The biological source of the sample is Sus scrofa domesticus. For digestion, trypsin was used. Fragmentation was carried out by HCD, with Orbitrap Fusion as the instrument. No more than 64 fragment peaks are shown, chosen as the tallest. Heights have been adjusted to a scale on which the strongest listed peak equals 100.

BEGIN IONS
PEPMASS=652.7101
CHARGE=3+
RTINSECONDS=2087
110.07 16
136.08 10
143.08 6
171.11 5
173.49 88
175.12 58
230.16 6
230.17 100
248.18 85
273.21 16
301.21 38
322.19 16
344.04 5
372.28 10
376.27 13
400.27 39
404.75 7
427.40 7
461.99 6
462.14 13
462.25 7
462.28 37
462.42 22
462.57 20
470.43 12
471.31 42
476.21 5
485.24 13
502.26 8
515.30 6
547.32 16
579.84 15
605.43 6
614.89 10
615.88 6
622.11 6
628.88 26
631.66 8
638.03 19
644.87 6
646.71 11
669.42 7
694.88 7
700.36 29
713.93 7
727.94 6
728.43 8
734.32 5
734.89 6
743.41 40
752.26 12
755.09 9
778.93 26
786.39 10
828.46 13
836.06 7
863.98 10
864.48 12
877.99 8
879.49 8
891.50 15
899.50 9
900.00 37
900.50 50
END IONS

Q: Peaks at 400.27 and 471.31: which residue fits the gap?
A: Measured gap 71.04 versus residue mass 71.04: a match to alanine (A).

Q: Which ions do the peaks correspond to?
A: 175.12 y1 +R, 502.26 y4 +PTE, 700.36 y6 +PT, 579.84 y8++ +TK(tmt), 694.88 y10++ +TE, 743.41 y11++ +P, 778.93 y12++ +A, 828.46 y13++ +V, 301.21 b1 +(tmt)-A, 400.27 b2 +V, 471.31 b3 +A, 899.50 b7, 628.88 b8++ +K(tmt), 727.94 b10++ +PT, 891.50 b13++ +PTE, 485.24 y4-NH3, 734.89 y11-NH3++, 273.21 a1, 372.28 a2, 646.71 precursor-H2O+++, 230.17 intact tag, 728.43 b10++ isotope

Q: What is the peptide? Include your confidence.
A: (tmt)-AVAPTETK(tmt)PTPTER [confident, 99%]

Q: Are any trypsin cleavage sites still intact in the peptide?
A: Zero missed sites.

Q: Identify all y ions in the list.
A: y1, y4, y6, y8, y10, y11, y12 and y13.